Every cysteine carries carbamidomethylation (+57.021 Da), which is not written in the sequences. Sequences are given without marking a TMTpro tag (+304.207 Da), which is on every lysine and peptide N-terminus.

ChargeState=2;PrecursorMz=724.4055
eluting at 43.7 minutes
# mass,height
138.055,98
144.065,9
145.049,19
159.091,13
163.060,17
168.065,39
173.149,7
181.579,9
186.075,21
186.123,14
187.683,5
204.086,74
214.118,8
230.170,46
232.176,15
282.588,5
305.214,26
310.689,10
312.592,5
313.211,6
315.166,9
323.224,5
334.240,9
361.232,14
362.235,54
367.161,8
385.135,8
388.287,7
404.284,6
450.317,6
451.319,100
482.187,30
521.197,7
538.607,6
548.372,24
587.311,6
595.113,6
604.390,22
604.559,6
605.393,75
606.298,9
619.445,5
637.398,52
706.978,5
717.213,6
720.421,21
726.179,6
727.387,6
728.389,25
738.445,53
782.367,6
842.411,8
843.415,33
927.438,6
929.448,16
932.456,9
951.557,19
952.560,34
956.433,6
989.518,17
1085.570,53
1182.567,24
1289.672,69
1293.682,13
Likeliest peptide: GPPGDDGPK
Confidence in the match: 99%
Modifications: only the fixed ones
Formula: C51[13C]14H104N12[15N]4O20
Calculated mass: 1446.7964 Da
Precursor mass error: +0.0 ppm
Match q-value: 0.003
Precursor neutral mass: 1446.796 Da
Interpreted peaks:
451.319: y1
548.372: y2
605.393: y3
720.421: y4
989.518: y7
362.235: b1
728.389: b5
843.415: b6
334.240: a1
367.161: internal PPGD
385.135: internal PGDD
482.187: internal PPGDD
305.214: cleaved tag

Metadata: In terms of species, the sample is from Mus musculus. The sample: material: chondrocytes; extract: total protein (unenriched); fraction: 09. The enzyme used for digestion was trypsin. Acquisition instrument: Orbitrap Fusion Lumos.